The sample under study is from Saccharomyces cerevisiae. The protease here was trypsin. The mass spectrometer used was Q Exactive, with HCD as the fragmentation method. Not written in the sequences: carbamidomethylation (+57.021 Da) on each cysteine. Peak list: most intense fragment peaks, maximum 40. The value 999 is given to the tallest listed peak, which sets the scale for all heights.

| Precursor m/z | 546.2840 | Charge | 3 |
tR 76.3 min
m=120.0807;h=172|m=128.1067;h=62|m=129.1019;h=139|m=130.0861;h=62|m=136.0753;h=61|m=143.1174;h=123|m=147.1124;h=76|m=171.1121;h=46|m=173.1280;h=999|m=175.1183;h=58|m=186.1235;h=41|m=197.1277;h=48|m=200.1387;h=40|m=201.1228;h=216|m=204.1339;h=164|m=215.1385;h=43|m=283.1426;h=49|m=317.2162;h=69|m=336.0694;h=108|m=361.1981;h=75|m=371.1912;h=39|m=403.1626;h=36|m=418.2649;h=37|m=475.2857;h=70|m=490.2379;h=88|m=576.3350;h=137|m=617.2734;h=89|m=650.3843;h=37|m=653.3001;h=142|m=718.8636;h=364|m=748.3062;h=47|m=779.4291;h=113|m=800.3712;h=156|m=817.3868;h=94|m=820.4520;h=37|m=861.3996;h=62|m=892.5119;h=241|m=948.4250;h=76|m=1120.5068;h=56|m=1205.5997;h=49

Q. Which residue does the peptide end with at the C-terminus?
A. It is lysine (K).

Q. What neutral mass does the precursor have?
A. A neutral mass of 1635.830 Da follows from (m/z − 1.00728) × 3.

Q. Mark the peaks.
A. y1 +K (147.1124), y2 +G (204.1339), y3 +L (317.2162), y4 +T (418.2649), y5 +G (475.2857), y6 +T (576.3350), y8 +MI (820.4520), y13^2 (718.8636), b2 +TV (201.1228), b7 (817.3868), b8 +M (948.4250), y1-H2O (129.1019), y1-NH3 (130.0861), y2-H2O (186.1235), a2 (173.1280), int(LG-CO) (143.1174), int(LG) (171.1121), int(IT-H2O) (197.1277), int(IT) (215.1385)

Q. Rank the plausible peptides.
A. TVMDRVDMITGTLGK
Chance of being right: 99%

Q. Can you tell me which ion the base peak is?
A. Ion a2 is the peak at m/z 173.1280: the first 2 residues (TV), charge 1+, minus CO.